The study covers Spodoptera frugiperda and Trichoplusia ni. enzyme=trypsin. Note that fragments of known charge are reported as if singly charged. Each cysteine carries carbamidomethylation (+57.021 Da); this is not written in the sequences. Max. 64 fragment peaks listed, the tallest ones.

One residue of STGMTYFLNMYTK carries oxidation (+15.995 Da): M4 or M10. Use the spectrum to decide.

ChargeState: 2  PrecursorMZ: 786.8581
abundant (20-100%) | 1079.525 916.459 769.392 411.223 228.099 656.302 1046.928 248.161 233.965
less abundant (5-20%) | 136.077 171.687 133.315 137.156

Supporting ion data: y(6) at 769.392, y(7) at 916.459 and y(8) at 1079.525. Fit: M4, not M10. With the modification at M4, the peptide reads STGM[Oxidation]TYFLNMYTK.

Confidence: 99%
Fragment matches: 136.077 [imm. Y]; 228.099 [b(3)-H2O]; 248.161 [y(2)]; 411.223 [y(3)]; 656.302 [y(5)]; 769.392 [y(6)]; 916.459 [y(7)]; 1079.525 [y(8)]